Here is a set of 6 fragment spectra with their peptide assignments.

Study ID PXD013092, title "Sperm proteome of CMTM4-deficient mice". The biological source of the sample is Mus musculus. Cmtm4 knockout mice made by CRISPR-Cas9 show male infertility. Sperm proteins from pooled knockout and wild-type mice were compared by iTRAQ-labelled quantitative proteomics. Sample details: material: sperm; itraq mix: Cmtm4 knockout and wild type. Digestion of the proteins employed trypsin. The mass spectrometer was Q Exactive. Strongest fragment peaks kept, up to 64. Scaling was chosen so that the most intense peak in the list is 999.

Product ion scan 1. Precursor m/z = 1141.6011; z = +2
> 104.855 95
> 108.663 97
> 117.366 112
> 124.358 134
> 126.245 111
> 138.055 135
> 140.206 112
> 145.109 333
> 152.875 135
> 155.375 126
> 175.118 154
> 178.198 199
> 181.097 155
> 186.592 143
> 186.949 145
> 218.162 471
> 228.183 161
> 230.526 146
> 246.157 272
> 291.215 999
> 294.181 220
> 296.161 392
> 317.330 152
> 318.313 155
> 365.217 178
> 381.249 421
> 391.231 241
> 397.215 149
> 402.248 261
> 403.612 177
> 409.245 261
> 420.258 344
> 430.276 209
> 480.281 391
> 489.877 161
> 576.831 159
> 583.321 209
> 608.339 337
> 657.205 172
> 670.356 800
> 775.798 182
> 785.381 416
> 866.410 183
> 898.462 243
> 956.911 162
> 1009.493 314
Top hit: [iTRAQ4plex]-TPPTLAQFQQQIDSYEK[iTRAQ4plex]
Chance of being right: 0.90
Chemical formula: C97[13C]6H160N24[15N]2O32; Intensity explained: 54%; Backbone bonds with an ion: 7 of 16; Neutral mass: 2281.188 Da
Fragment ions: cleaved tag 145.109, a(1) 218.162, b(1) 246.157, y(1) 291.215, int(PPT) 296.161, y(2)-H2O 402.248, int(PPTL) 409.245, y(2) 420.258, int(PPTLA) 480.281, y(3) 583.321, int(PPTLAQ) 608.339, y(4) 670.356, y(5) 785.381, y(6) 898.462, y(7)-NH3 1009.493

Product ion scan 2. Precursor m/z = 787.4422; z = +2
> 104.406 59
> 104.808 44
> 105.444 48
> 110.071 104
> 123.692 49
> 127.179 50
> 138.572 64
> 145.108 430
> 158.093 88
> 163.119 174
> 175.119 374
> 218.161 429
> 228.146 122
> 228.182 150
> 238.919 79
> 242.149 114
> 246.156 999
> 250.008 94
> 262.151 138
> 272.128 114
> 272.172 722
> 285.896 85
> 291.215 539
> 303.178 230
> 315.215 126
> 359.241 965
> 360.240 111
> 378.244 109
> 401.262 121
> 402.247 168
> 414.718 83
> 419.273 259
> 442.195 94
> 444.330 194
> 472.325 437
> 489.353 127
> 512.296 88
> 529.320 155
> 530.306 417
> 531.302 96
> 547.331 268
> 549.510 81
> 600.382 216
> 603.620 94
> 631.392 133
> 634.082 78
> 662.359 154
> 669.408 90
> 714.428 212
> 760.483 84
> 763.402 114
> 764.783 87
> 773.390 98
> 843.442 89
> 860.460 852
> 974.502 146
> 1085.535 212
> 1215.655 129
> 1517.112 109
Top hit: [iTRAQ4plex]-TIIQNPTDQQK[iTRAQ4plex]
Chance of being right: 0.99
Chemical formula: C62[13C]6H116N18[15N]2O22; Intensity explained: 63%; Backbone bonds with an ion: 10 of 10; Neutral mass: 1572.870 Da
Fragment ions: cleaved tag 145.108, a(1) 218.161, int(IQ) 242.149, b(1) 246.156, y(1) 291.215, b(2) 359.241, y(2)-H2O 401.262, y(2)-NH3 402.247, y(2) 419.273, int(PTDQ) 442.195, a(3) 444.330, b(3) 472.325, y(3)-H2O 529.320, y(3)-NH3 530.306, y(3) 547.331, b(4) 600.382, y(4) 662.359, b(5) 714.428, y(5) 763.402, y(6) 860.460, y(7) 974.502, y(8)-NH3 1085.535, y(9) 1215.655

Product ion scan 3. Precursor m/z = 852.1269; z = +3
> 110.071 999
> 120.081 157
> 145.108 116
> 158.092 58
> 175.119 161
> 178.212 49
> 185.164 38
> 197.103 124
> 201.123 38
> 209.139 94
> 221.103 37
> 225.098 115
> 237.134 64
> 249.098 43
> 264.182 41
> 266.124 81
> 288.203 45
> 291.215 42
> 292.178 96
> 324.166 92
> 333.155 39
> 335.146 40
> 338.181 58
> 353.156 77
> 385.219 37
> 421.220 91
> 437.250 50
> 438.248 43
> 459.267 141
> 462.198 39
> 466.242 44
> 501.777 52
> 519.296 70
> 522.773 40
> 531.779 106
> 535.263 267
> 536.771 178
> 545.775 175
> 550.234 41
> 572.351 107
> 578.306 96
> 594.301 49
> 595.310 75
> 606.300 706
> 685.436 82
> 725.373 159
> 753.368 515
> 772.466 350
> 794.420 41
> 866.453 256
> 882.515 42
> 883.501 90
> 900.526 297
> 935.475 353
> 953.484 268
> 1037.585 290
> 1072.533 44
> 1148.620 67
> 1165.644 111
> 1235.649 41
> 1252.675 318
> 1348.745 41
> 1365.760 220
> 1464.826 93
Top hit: [iTRAQ4plex]-FENAFLSHVISQHQSLLGNIR
Chance of being right: 0.99
Chemical formula: C112[13C]3H180N33[15N]O32; Intensity explained: 93%; Backbone bonds with an ion: 19 of 20; Neutral mass: 2553.359 Da
Fragment ions: immonium H 110.071, immonium F 120.081, cleaved tag 145.108, y(1)-NH3 158.092, y(1) 175.119, int(SH-CO) 197.103, int(LS) 201.123, int(HV-CO) 209.139, int(SH) 225.098, int(HV) 237.134, a(1) 264.182, int(QH) 266.124, y(2) 288.203, b(1) 292.178, int(SHV) 324.166, int(NAF) 333.155, int(SQH-H2O) 335.146, int(LSH) 338.181, int(SQH) 353.156, y(3)-NH3 385.219, b(2) 421.220, int(LSHV) 437.250, y(4) 459.267, int(ENAF) 462.198, int(ISQH) 466.242, y(9)²⁺ 519.296, b(3) 535.263, b(8)-H2O²⁺ 536.771, b(8)²⁺ 545.775, y(5) 572.351, a(4) 578.306, b(9)²⁺ 595.310, b(4) 606.300, y(6) 685.436, a(5) 725.373, b(5) 753.368, y(7) 772.466, b(6) 866.453, y(8)-H2O 882.515, y(8)-NH3 883.501, y(8) 900.526, b(15)²⁺ 935.475, b(7) 953.484, y(9) 1037.585, b(8)-H2O 1072.533, y(10)-NH3 1148.620, y(10) 1165.644, y(11)-NH3 1235.649, y(11) 1252.675, y(12)-NH3 1348.745, y(12) 1365.760, y(13) 1464.826

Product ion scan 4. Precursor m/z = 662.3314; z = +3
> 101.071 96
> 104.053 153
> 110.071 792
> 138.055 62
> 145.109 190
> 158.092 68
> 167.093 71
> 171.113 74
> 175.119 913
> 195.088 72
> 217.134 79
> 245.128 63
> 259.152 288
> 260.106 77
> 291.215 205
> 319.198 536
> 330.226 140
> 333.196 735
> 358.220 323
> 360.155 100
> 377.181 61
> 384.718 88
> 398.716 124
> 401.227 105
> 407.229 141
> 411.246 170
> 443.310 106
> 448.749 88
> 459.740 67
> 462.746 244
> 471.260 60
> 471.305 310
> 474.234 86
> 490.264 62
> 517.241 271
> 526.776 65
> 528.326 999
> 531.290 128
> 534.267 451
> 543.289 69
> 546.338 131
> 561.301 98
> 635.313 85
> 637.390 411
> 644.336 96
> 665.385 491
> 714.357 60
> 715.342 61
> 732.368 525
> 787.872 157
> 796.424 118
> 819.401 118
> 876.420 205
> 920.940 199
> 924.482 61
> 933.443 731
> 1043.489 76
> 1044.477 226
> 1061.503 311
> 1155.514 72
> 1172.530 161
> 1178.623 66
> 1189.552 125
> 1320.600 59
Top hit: [iTRAQ4plex]-NVLGHMQQGGSPTPFDR
Chance of being right: 0.99
Chemical formula: C82[13C]3H133N26[15N]O26S; Intensity explained: 79%; Backbone bonds with an ion: 14 of 16; Neutral mass: 1983.972 Da
Fragment ions: immonium Q 101.071, immonium M 104.053, immonium H 110.071, cleaved tag 145.109, y(1)-NH3 158.092, int(GH-CO) 167.093, int(LG) 171.113, y(1) 175.119, int(GH) 195.088, int(PF-CO) 217.134, int(PF) 245.128, b(1) 259.152, int(MQ) 260.106, a(2) 330.226, b(5)²⁺ 333.196, b(2) 358.220, int(PFD) 360.155, b(6)²⁺ 398.716, a(3) 443.310, b(7)²⁺ 462.746, b(3) 471.305, y(4)-NH3 517.241, b(8)²⁺ 526.776, b(4) 528.326, y(4) 534.267, y(5) 635.313, a(5) 637.390, b(5) 665.385, y(6)-H2O 714.357, y(6)-NH3 715.342, y(6) 732.368, b(6) 796.424, y(7) 819.401, y(8) 876.420, b(7) 924.482, y(9) 933.443, y(10)-H2O 1043.489, y(10)-NH3 1044.477, y(10) 1061.503, y(11)-NH3 1172.530, y(11) 1189.552, y(12) 1320.600

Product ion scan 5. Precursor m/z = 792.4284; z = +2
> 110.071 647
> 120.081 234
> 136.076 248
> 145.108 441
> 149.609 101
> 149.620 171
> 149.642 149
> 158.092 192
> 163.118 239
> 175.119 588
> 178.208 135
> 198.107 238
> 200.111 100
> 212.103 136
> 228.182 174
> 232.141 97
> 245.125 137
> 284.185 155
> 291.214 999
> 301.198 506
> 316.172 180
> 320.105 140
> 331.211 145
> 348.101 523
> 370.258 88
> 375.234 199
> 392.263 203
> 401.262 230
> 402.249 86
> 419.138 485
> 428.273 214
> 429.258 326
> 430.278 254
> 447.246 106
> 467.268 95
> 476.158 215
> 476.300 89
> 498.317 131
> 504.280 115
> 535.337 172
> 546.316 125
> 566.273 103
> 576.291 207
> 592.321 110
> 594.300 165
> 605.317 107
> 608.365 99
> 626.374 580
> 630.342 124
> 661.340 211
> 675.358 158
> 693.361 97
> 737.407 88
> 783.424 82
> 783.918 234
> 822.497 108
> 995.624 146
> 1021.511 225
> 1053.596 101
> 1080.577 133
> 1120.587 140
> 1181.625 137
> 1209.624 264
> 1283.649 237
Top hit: [iTRAQ4plex]-RYVSSLTEEISR
Chance of being right: 0.99
Chemical formula: C65[13C]3H114N19[15N]O23; Intensity explained: 28%; Backbone bonds with an ion: 7 of 11; Neutral mass: 1582.842 Da
Fragment ions: immonium Y 136.076, cleaved tag 145.108, y(1)-NH3 158.092, y(1) 175.119, y(2)-NH3 245.125, y(3) 375.234, b(2)-NH3 447.246, b(7)-H2O²⁺ 467.268, y(4) 504.280, b(3)-NH3 546.316, b(9)²⁺ 605.317, b(5) 737.407, p-H2O²⁺ 783.424, p-NH3²⁺ 783.918, y(9) 1021.511, b(8) 1080.577, y(10) 1120.587, a(9) 1181.625, b(9) 1209.624, y(11) 1283.649

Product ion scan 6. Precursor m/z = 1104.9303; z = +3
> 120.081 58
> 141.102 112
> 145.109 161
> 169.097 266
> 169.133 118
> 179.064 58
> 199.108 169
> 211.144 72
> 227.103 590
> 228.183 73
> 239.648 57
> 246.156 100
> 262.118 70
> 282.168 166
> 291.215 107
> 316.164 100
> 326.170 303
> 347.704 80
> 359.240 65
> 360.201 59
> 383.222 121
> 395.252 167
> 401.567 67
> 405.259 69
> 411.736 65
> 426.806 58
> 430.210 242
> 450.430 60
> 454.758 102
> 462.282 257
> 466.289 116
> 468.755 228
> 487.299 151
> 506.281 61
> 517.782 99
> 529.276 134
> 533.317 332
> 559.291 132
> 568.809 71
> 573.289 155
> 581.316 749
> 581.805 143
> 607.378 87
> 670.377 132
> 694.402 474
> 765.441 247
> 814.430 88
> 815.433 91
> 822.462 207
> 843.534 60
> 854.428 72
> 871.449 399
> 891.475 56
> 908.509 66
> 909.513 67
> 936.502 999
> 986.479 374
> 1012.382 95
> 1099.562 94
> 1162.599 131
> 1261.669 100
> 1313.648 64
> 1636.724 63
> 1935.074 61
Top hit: [iTRAQ4plex]-HIAQLAGNSDLILPVPAFNVINGGSHAGNK[iTRAQ4plex]
Chance of being right: 0.90
Chemical formula: C142[13C]6H238N42[15N]2O42; Intensity explained: 21%; Backbone bonds with an ion: 10 of 29; Neutral mass: 3311.769 Da
Fragment ions: immonium F 120.081, cleaved tag 145.109, b(1) 282.168, y(1) 291.215, b(2) 395.252, y(2) 405.259, y(3) 462.282, b(3) 466.289, y(4) 533.317, y(5) 670.377, y(7) 814.430, y(7) 13C 815.433, y(8)-NH3 854.428, y(8) 871.449